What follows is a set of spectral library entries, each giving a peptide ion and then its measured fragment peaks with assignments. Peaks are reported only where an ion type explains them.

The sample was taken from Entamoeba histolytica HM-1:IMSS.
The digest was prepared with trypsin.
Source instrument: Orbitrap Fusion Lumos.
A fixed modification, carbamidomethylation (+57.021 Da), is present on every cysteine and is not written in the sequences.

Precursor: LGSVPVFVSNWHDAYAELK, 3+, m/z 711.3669
159.092; 10% <immonium W>
159.113; 33% <SV-CO internal>
169.134; 91% <VP-CO internal>
171.113; 59% <b2>
187.108; 10% <SV internal>
197.129; 84% <VP internal>
219.150; 20% <VF-CO internal>
240.134; 100% <b3-H2O>
247.145; 20% <VF internal>
258.145; 84% <b3>
260.197; 50% <y2>
339.203; 36% <b4-H2O>
344.197; 58% <PVF internal>
371.229; 10% <y3-H2O>
443.265; 15% <VPVF internal>
460.278; 13% <y4>
530.300; 9% <PVFVS internal>
623.338; 12% <y5>
667.310; 19% <y11 2+>
694.382; 21% <y6>
716.847; 22% <y12 2+>
781.867; 10% <y13-NH3 2+>
790.381; 48% <y13 2+>
809.400; 24% <y7>
839.913; 15% <y14 2+>
840.415; 17% <y14 2+ isotope>
879.930; 11% <y15-NH3 2+>
888.440; 57% <y15 2+>
946.464; 36% <y8>
1132.538; 18% <y9>
1246.584; 14% <y10>
1247.587; 14% <y10 isotope>
1316.599; 12% <y11-NH3>
1317.603; 13% <y11-NH3 isotope>
1333.615; 56% <y11>
1432.689; 23% <y12>
1579.757; 20% <y13>
Assignment confidence: 0.99

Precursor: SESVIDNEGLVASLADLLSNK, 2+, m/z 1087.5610
157.134; 20% <LA-CO internal>
159.113; 17% <SV-CO internal>
185.128; 9% <LA internal>
187.108; 16% <SV internal>
189.087; 11% <a2>
217.082; 43% <b2>
244.093; 8% <NE internal>
261.156; 16% <y2>
286.104; 80% <b3-H2O>
300.156; 7% <EGL internal>
304.114; 59% <b3>
348.188; 63% <y3>
375.188; 15% <a4>
385.172; 84% <b4-H2O>
387.186; 8% <SLAD internal>
403.182; 44% <b4>
415.218; 7% <SVID internal>
461.273; 33% <y4>
472.204; 8% <IDNE internal>
488.274; 8% <a5>
498.256; 12% <b5-H2O>
516.267; 7% <b5>
574.355; 38% <y5>
689.384; 34% <y6>
760.420; 36% <y7>
873.504; 22% <y8>
874.379; 10% <b8>
914.375; 12% <b9-NH3>
960.536; 49% <y9>
1013.569; 6% <y10-H2O>
1027.460; 5% <b10-NH3>
1031.572; 100% <y10>
1044.484; 6% <b10>
1130.640; 72% <y11>
1243.730; 14% <y12>
1300.748; 72% <y13>
1411.777; 6% <y14-H2O>
1429.787; 20% <y14>
1543.833; 23% <y15>
1544.835; 26% <y15 isotope>
1658.861; 55% <y16>
1771.947; 24% <y17>
Assignment confidence: 0.99

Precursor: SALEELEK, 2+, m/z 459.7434
102.055; 10% <immonium E>
129.102; 38% <y1-H2O>
130.086; 17% <y1-NH3>
131.081; 100% <a2>
147.113; 34% <y1>
159.076; 50% <b2>
258.144; 9% <y2-H2O>
272.160; 5% <b3>
276.155; 11% <y2>
372.176; 18% <LEE internal>
380.709; 8% <y6 2+>
389.240; 15% <y3>
500.271; 7% <y4-H2O>
518.282; 25% <y4>
629.314; 11% <y5-H2O>
647.324; 56% <y5>
760.407; 65% <y6>
831.446; 10% <y7>
Assignment confidence: 0.99

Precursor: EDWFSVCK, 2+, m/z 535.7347
120.081; 45% <immonium F>
129.102; 37% <y1-H2O>
130.086; 23% <y1-NH3>
133.043; 13% <immonium C(cam)>
147.113; 31% <y1>
159.092; 100% <immonium W>
217.081; 7% <a2>
227.066; 10% <b2-H2O>
245.077; 8% <b2>
289.133; 13% <y2-H2O>
307.143; 60% <y2>
405.186; 10% <y6-NH3 2+>
406.212; 11% <y3>
413.145; 10% <b3-H2O>
493.244; 53% <y4>
640.312; 45% <y5>
826.392; 13% <y6>
Assignment confidence: 0.99

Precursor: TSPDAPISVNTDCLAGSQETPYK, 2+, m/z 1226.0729
183.149; 29% <PI-CO internal>
189.087; 9% <b2>
211.144; 15% <PI internal>
213.087; 52% <PD internal>
233.129; 11% <PY-CO internal>
261.124; 8% <PY internal>
280.165; 12% <PIS-H2O internal>
284.124; 88% <PDA internal>
298.176; 18% <PIS internal>
300.119; 8% <SPD internal>
310.176; 12% <y2>
371.157; 10% <SPDA internal>
381.178; 17% <PDAP internal>
389.218; 6% <y3-H2O>
397.245; 7% <PISV internal>
401.167; 6% <b4>
407.229; 85% <y3>
454.193; 29% <b5-H2O>
472.205; 28% <b5>
494.262; 33% <PDAPI internal>
508.277; 27% <y4>
511.287; 10% <PISVN internal>
569.256; 10% <b6>
581.292; 14% <PDAPIS internal>
637.322; 14% <y5>
664.331; 6% <b7-H2O>
682.339; 9% <b7>
765.376; 15% <y6>
850.435; 8% <b9-H2O>
852.409; 17% <y7>
868.450; 8% <b9>
909.430; 57% <y8>
980.467; 48% <y9>
990.472; 38% <y18 2+>
1025.990; 8% <y19 2+>
1093.552; 12% <y10>
1123.525; 8% <y21-NH3 2+>
1132.033; 24% <y21 2+>
1253.584; 32% <y11>
1368.611; 29% <y12>
1469.659; 32% <y13>
1565.697; 8% <y14-H2O>
1566.680; 15% <y14-NH3>
1583.700; 100% <y14>
1682.770; 29% <y15>
1751.802; 8% <y16-H2O>
1752.780; 11% <y16-NH3>
1769.801; 81% <y16>
1882.882; 10% <y17>
1961.928; 6% <y18-H2O>
1962.930; 12% <y18-H2O isotope>
1979.937; 65% <y18>
Assignment confidence: 0.99

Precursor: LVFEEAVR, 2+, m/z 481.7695
102.055; 1% <immonium E>
120.081; 27% <immonium F>
158.092; 1% <y1-NH3>
175.119; 10% <y1>
185.165; 64% <a2>
213.160; 17% <b2>
219.149; 2% <VF-CO internal>
247.144; 1% <VF internal>
249.123; 7% <FE-CO internal>
257.161; 2% <y2-NH3>
274.187; 1% <y2>
277.118; 6% <FE internal>
328.198; 1% <y3-NH3>
345.224; 8% <y3>
375.693; 2% <y6 2+>
406.161; 2% <FEE internal>
456.257; 1% <y4-H2O>
474.268; 20% <y4>
477.198; 3% <FEEA internal>
585.300; 2% <y5-H2O>
603.309; 22% <y5>
732.364; 1% <y6-H2O>
733.351; 2% <y6-NH3>
750.376; 100% <y6>
849.445; 11% <y7>
Assignment confidence: 0.99